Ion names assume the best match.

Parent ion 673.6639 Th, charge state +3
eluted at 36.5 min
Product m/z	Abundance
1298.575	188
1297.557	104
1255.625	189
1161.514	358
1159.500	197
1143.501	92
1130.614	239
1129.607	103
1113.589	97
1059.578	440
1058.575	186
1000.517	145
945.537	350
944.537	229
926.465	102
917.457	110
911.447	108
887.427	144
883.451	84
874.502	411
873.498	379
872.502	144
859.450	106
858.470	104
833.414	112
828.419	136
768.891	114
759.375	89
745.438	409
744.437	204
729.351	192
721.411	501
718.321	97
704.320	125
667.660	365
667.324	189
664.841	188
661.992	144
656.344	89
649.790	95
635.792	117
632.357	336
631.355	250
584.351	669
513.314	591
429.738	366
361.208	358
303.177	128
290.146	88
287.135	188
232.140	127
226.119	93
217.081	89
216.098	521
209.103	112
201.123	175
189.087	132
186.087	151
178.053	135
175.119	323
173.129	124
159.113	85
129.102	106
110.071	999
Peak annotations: 175.119 = y1; 513.314 = y4; 584.351 = y5; 721.411 = y6; 361.208 = y6^2; 858.470 = y7; 429.738 = y7^2; 217.081 = b2; 729.351 = b7; 828.419 = b8; 1161.514 = b10; 1298.575 = b11; 649.790 = b11^2; 718.321 = b12^2; 1143.501 = b10-H2O; 189.087 = a2; 667.660 = prec-H2O^3; 209.103 = int HA; 226.119 = int PQ; 110.071 = imm. H
ID: SEGGRIEVW(diox)DHHAPQLR
Chance of being right: 90%
Molecular formula: C86H131N29O28
Calculated monoisotopic mass: 2017.9718 Da
Precursor mass error: -1.0 ppm
Intensity explained: 42%
Observed mass: 2017.970 Da

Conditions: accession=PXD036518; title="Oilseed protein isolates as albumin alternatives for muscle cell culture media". Sample conditions: organism: Brassica napus; material: rapeseed protein isolate; extract: alkaline extraction, acid precipitation, soluble at pH 7.2, ultrafiltration 3 kDa. Peptides were produced with trypsin as the protease. Peptides were fragmented with HCD and the spectra were recorded on Orbitrap Exploris 480.